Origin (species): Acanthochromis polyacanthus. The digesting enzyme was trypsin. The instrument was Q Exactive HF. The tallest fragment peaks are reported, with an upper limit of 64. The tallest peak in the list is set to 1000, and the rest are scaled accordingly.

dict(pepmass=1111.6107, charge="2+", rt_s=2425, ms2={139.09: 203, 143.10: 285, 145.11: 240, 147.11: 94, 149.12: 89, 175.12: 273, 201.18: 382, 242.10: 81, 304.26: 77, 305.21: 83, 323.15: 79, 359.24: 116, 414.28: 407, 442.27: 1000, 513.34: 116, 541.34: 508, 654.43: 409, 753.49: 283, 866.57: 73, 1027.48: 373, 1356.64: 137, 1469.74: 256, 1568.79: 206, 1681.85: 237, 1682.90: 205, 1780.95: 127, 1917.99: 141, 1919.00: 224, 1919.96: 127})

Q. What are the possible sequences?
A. [iTRAQ8plex]-HVLVILTDMSSYAEALR (99%)

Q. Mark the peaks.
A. 175.12 y1, 305.21 cleaved tag, 359.24 y3, 414.28 a1, 442.27 b1, 513.34 a2, 541.34 b2, 753.49 b4, 866.57 b5, 1027.48 y9, 1356.64 y12, 1469.74 y13, 1568.79 y14, 1780.95 y16

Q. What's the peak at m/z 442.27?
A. The ion at m/z 442.27 is b1, corresponding to the first residue (H), charge 1+.

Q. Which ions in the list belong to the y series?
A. y1, y3, y9, y12, y13, y14 and y16.

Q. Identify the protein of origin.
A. Vacuolar proton pump subunit B (A0A3Q1FJP8), residues 283 to 299 (shared; other genes: 2).

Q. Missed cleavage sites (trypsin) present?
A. Missed cleavages: none.